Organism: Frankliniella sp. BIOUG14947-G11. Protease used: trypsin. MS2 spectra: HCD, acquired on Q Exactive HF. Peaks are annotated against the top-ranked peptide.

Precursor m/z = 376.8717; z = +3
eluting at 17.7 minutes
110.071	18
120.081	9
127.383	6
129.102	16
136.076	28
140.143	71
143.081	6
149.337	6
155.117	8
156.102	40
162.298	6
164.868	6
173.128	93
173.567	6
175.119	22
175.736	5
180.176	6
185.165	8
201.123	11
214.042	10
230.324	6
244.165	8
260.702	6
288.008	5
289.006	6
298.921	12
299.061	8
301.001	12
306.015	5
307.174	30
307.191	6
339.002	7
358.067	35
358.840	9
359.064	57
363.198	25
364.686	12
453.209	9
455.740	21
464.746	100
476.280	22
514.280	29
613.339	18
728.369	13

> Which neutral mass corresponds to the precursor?
That works out to 1127.593 Da: (m/z − 1.00728) × 3.

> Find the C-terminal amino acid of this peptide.
Residue: arginine (R).

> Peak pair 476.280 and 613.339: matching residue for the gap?
That is a gap of 137.059, so it matches histidine (H) (residue mass 137.059).

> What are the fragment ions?
175.12 y1 +R, 363.20 y3 +TS, 476.28 y4 +L, 613.34 y5 +H, 307.17 y5(2+), 728.37 y6 +D, 364.69 y6(2+), 464.75 y7(2+) +K[+72.0211], 514.28 y8(2+) +V, 201.12 b2 +TV, 455.74 y7-H2O(2+), 173.13 a2, 453.21 internal K[+72.0211]DH, 110.07 H immonium

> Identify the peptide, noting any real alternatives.
- TVK[+72.0211]DHLTSR (very likely)

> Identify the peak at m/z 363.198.
Ion: y3. m/z: 363.198. Corresponds to the last 3 residues (TSR), charge 1+.